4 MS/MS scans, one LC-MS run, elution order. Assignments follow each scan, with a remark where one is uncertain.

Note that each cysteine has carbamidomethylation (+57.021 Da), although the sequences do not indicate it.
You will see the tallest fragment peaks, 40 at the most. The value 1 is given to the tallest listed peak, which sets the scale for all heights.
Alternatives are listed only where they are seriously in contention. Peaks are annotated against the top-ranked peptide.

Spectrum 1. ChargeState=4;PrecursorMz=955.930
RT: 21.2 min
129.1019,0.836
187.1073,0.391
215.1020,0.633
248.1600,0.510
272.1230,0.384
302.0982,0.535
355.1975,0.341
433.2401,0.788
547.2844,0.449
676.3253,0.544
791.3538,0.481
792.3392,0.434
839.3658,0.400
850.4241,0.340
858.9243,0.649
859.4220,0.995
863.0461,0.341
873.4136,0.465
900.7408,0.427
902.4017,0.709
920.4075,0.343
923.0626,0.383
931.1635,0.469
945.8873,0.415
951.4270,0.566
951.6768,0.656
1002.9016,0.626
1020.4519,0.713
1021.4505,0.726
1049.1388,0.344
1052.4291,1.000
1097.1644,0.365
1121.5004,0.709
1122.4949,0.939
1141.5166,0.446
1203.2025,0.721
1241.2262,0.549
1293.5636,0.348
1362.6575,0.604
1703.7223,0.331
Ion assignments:
129.1019,y1-H2O+
187.1073,a2+
215.1020,b2+
248.1600,y2+
272.1230,b3+
302.0982,DGE internal
355.1975,PEK internal
433.2401,y4+
547.2844,y5+
676.3253,y6+
791.3538,y7+
858.9243,y16++
859.4220,y16++ 13C
951.4270,precursor-NH3++++
951.6768,precursor-NH3++++ 13C
1020.4519,y9+
1021.4505,y9+ 13C
1052.4291,b19++
1121.5004,y10+
1122.4949,y10+ 13C
1293.5636,b24++
1362.6575,y13+
Ranked matches:
- VDGEDEEGKEDGREEGKEDPEKGALTTQDENGQTK at M+1 (about even, 60%)
- VDGEDEEGKEDGREEGKEDPEKGALTTQ(+0.98)DENGQTK (less likely, 20%)
- VDGEDEEGKEDGREEGKEDPEKGALTTQDEN(+0.98)GQTK (less likely, 10%)

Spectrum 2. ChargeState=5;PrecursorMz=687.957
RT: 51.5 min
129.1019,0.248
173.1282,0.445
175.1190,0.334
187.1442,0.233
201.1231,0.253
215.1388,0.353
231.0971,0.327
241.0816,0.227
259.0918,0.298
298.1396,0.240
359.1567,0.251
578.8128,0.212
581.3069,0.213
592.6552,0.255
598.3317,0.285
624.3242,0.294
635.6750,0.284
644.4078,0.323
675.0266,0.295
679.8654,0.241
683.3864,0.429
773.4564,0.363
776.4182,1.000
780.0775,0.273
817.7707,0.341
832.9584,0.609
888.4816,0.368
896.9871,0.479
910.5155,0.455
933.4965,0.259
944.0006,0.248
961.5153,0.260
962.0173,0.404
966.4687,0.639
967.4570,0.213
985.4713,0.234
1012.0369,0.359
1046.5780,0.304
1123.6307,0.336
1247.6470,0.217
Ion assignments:
173.1282,IS-CO internal
175.1190,y1+
187.1442,LT-CO internal
201.1231,IS internal
215.1388,LT internal
231.0971,TE internal
241.0816,EE-H2O internal
259.0918,EE internal
359.1567,TEQ internal
581.3069,b5-H2O+
598.3317,y16+++
644.4078,y5+
675.0266,y18+++
683.3864,y12++
773.4564,y6+
776.4182,y14++
780.0775,y21+++
817.7707,y22+++
832.9584,y15++
888.4816,y16-NH3++
896.9871,y16++
910.5155,y7+
961.5153,y17++
962.0173,y17++ 13C
967.4570,b8-H2O+
985.4713,b8+
1012.0369,y18++
1123.6307,y9+
Ranked matches:
- ENKNLQEEISDLTEQLGEGGKNVHELEKVR (highly likely, 90%)

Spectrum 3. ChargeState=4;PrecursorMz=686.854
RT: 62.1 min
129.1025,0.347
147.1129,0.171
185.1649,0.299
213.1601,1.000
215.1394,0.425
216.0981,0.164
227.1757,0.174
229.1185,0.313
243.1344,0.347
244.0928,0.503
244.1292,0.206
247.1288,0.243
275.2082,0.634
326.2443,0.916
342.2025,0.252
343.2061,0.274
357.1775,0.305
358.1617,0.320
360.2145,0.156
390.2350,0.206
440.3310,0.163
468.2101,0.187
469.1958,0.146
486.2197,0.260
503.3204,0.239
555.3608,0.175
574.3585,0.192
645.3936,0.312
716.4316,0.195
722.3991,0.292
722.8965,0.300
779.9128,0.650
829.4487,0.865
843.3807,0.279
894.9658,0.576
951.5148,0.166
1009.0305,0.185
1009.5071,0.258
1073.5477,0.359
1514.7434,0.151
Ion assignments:
129.1025,y1-H2O+
147.1129,y1+
215.1394,a2+
216.0981,Q(+0.98)N-CO internal
229.1185,DL internal
243.1344,b2+
244.0928,Q(+0.98)N internal
244.1292,DK internal
275.2082,y2+
357.1775,b3+
358.1617,IED internal
390.2350,y3+
468.2101,b4-H2O+
469.1958,b4-NH3+
486.2197,b4+
503.3204,y4+
574.3585,y5+
645.3936,y6+
716.4316,y7+
722.3991,y14++
722.8965,y14++ 13C
779.9128,y15++
829.4487,y16++
843.3807,b7+
894.9658,y17++
951.5148,y18++
1009.0305,y19++
1073.5477,y20++
Ranked matches:
- LQ(+0.98)NEIEDLMVDVERSNAAAAALDKK (almost certain, 98%)

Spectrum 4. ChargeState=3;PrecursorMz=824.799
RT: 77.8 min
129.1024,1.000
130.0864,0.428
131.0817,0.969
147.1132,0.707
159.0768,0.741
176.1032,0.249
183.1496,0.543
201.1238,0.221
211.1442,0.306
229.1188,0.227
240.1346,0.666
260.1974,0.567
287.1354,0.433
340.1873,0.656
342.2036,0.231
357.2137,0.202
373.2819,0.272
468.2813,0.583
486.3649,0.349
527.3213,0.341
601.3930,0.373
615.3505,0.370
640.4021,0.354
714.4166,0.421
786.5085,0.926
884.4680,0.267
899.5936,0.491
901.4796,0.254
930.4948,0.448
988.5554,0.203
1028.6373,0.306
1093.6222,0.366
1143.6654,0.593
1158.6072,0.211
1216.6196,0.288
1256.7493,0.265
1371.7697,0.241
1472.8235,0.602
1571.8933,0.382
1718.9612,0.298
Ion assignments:
129.1024,y1-H2O+
130.0864,y1-NH3+
131.0817,a2+
147.1132,y1+
159.0768,b2+
183.1496,PI-CO internal
201.1238,VT internal
211.1442,PI internal
229.1188,DI internal
260.1974,y2+
287.1354,b3+
340.1873,PIE internal
342.2036,DLL internal
357.2137,KDL internal
373.2819,y3+
468.2813,PIEK internal
486.3649,y4+
601.3930,y5+
615.3505,PIEKF internal
714.4166,PIEKFV internal
786.5085,y7+
899.5936,y8+
901.4796,b8+
988.5554,y17++
1028.6373,y9+
1093.6222,y19++
1143.6654,y10+
1216.6196,b11+
1256.7493,y11+
1371.7697,y12+
1472.8235,y13+
1571.8933,y14+
1718.9612,y15+
Ranked matches:
- SAQPIEKFVTDIDELGKDLLLK (almost certain, 99%)

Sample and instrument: The biological source of the sample is Homo sapiens. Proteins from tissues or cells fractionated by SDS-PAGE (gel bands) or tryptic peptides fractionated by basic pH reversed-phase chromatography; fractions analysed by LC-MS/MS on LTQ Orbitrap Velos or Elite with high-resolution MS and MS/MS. Sample details: clinical group: histologically normal; time: fetal; material: heart; extract: basic reversed-phase peptide fractionation; method: basic reversed-phase fractionation, LTQ Orbitrap Elite; fraction: 20. The protease here was trypsin. Fragmented by HCD.